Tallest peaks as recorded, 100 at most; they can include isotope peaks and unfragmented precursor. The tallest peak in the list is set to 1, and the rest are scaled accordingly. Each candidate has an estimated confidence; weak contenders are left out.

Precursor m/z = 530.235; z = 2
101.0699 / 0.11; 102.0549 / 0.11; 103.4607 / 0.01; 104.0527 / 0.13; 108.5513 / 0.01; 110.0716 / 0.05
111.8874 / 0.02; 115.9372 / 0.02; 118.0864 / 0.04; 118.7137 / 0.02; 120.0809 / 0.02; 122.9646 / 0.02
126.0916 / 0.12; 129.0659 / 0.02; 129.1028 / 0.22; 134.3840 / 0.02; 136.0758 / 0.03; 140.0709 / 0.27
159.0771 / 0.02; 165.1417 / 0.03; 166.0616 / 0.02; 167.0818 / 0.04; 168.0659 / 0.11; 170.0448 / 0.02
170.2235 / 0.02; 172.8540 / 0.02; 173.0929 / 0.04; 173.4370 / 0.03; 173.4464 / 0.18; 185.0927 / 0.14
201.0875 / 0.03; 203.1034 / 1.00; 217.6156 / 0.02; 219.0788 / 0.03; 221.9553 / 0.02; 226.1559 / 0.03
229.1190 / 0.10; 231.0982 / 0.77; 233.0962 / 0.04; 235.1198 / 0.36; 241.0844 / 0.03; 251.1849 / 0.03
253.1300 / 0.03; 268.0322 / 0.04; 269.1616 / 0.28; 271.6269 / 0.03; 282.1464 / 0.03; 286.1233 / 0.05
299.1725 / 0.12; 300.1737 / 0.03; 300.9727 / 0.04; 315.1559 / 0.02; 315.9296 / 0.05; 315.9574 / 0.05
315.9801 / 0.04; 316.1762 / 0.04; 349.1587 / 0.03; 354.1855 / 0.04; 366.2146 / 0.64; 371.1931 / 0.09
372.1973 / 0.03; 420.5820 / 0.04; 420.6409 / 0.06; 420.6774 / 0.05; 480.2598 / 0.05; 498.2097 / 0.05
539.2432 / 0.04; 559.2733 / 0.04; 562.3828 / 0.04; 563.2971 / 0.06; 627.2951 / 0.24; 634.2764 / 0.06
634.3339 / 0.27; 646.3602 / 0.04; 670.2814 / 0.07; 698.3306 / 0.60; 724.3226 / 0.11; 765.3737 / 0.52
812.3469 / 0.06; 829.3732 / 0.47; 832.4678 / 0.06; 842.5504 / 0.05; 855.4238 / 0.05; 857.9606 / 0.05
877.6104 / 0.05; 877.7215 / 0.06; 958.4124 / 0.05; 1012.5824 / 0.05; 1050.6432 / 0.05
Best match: TEMAM[Oxidation]NPHI [very high]
Mods: oxidation on M5
Molecular formula: C43H70N12O15S2
Explained intensity: 61%
Bonds covered: 7 of 8
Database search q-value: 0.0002
Source protein: ATP-dependent RNA helicase DDX50 (DDX50, Q9BQ39)
Protein positions: 403-411
Species: Homo sapiens
Neutral mass: 1058.455 Da
Explained peaks: 102.0549 [imm E] | 104.0527 [imm M] | 110.0716 [imm H] | 203.1034 [a2] | 219.0788 [internal-AM[Oxidation]] | 231.0982 [b2] | 235.1198 [internal-PH] | 269.1616 [y2] | 366.2146 [y3] | 480.2598 [y4] | 563.2971 [y5-CH4SO] | 627.2951 [y5] | 634.3339 [y6-CH4SO] | 698.3306 [y6] | 765.3737 [y7-CH4SO] | 812.3469 [y7-NH3] | 829.3732 [y7] | 958.4124 [y8]

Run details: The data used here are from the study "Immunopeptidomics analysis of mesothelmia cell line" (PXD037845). The sample comes from Homo sapiens. Sample preparation did not include digestion with a protease. The experiment used Orbitrap Fusion as its mass spectrometer.